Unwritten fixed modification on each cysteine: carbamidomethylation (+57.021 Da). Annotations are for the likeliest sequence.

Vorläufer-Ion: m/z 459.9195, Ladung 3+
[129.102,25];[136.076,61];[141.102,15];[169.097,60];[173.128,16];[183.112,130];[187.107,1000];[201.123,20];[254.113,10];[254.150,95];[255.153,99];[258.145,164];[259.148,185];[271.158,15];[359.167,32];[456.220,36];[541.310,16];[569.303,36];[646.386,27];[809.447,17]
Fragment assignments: 646.386 -> y_6 | 809.447 -> y_7 +Y | 359.167 -> b_3 +SRD | 456.220 -> b_4 +P | 569.303 -> b_5 +I | 129.102 -> y_1-18 | 187.107 -> y_2-17 | 541.310 -> a_5 | 136.076 -> imm. Y
Best candidate: SRDPIYSNKLGK
Probability: 90%
Other possibilities: n/a
Chemical formula: C60H100N18O19 | Calculated mass: 1376.7412 Da | Precursor error: -3.3 ppm | Matched intensity: 61% | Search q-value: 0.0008 | Precursor neutral mass: 1376.737 Da

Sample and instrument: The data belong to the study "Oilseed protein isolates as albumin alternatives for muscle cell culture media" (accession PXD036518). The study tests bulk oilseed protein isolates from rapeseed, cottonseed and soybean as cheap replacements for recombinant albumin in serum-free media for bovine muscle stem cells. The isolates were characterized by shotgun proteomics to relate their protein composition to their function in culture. Alkaline extraction (pH 12.5), acid precipitation (pH 4.5), resolubilization at pH 7.2, 3 kDa ultrafiltration; DTT/IAA, S-trap trypsin digestion; nanoLC C18 100-min gradient, Orbitrap Exploris 480 DDA. Proteolytic enzyme: trypsin. Instrument: Orbitrap Exploris 480 (fragmentation by HCD).